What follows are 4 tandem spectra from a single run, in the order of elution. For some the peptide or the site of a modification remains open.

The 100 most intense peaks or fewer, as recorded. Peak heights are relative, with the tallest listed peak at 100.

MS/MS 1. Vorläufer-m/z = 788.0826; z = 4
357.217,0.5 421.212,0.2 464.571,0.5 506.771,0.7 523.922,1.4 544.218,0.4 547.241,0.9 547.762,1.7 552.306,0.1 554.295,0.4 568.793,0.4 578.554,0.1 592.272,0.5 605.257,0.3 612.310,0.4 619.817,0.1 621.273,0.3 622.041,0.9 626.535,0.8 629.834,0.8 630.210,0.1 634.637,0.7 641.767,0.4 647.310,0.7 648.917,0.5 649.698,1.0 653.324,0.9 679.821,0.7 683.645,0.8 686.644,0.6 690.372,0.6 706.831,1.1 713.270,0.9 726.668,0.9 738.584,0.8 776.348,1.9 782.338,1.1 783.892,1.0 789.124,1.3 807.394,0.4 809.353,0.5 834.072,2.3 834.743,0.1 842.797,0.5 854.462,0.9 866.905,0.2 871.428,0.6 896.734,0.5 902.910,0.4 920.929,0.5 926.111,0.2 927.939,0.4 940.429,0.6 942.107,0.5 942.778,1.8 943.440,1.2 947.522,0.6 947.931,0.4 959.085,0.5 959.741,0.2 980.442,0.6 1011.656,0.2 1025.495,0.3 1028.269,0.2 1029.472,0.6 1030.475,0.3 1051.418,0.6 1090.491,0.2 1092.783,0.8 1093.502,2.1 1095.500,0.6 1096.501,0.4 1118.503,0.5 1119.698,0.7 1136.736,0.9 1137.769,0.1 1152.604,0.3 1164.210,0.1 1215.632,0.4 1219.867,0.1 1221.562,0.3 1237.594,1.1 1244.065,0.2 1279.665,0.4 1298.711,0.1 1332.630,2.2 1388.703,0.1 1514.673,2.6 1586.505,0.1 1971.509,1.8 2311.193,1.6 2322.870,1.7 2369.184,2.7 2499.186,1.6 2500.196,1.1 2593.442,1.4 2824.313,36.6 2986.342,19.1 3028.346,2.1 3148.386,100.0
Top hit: not identified

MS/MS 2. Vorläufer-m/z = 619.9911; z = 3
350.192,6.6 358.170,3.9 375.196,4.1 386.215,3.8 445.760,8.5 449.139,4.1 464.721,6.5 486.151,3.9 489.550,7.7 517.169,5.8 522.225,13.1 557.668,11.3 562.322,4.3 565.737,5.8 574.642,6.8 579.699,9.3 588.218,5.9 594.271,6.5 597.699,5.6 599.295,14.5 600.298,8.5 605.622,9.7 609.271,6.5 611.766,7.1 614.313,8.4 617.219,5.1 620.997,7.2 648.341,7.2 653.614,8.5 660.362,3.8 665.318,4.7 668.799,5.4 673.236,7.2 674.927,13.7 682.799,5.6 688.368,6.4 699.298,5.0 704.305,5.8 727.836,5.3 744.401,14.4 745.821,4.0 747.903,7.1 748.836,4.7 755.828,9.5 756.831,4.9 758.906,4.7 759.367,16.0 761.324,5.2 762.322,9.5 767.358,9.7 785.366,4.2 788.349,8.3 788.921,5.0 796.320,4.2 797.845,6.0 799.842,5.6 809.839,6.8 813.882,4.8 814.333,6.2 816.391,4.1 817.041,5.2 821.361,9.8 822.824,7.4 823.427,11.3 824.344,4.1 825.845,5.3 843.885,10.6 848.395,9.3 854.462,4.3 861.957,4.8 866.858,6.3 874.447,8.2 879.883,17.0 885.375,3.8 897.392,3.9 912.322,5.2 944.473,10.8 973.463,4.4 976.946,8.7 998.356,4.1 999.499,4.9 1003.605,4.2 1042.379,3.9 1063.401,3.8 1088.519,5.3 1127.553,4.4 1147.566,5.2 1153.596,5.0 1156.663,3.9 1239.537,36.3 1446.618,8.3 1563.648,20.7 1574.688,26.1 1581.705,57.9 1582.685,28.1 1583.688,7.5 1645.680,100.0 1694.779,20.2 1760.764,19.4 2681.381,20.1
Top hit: unassigned

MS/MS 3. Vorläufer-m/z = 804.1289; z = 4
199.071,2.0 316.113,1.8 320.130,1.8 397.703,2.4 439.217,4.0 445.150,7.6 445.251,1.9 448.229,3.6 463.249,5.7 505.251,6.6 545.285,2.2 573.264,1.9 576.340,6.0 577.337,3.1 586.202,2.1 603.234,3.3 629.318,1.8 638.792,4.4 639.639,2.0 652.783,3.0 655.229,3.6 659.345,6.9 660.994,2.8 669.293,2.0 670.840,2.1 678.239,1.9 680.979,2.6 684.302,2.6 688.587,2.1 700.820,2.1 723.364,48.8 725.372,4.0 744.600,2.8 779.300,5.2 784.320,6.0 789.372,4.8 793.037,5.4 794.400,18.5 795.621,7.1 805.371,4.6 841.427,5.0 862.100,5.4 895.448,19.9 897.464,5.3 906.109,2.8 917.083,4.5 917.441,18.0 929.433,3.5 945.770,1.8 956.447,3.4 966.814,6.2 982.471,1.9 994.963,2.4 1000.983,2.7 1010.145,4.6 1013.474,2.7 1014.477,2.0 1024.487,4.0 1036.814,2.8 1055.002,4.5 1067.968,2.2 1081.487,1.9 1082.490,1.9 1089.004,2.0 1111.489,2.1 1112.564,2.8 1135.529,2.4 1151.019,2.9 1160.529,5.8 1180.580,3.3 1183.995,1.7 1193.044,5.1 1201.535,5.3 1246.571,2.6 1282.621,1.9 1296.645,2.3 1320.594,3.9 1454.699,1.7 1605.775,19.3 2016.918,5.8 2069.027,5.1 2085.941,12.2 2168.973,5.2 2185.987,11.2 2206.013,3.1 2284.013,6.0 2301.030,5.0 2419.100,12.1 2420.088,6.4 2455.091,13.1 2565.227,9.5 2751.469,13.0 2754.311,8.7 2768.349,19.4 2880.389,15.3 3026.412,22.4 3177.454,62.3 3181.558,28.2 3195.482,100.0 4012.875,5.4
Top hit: unknown

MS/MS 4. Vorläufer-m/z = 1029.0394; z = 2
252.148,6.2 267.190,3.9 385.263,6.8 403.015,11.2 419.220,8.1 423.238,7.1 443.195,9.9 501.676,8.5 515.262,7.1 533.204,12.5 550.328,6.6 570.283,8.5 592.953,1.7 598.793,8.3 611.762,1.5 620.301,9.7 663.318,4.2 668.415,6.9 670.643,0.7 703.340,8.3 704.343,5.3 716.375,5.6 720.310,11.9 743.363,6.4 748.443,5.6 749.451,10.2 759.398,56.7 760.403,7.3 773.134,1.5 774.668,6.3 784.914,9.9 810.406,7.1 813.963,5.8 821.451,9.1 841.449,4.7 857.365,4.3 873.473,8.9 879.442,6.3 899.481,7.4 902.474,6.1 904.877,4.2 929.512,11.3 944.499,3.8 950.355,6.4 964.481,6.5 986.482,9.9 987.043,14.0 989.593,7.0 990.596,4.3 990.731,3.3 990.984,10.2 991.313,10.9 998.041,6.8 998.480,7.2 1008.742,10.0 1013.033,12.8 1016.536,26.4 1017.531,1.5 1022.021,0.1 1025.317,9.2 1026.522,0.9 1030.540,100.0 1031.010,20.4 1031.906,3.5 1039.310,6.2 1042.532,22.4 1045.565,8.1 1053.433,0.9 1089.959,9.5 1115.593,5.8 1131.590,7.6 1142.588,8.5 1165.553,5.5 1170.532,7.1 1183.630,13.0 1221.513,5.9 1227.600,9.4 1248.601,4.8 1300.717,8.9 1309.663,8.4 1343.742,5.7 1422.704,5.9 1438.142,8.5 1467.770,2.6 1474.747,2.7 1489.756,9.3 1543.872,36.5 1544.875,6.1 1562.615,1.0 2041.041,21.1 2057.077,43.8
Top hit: not identified

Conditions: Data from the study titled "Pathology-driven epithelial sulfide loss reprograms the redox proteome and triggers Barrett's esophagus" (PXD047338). Source organism: Homo sapiens. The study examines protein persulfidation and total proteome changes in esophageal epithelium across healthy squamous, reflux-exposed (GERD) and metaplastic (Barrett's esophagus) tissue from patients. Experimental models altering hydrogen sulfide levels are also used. Experimental condition: material: esophageal biopsy. Protein cleavage by trypsin. The spectra were recorded on timsTOF Pro 2.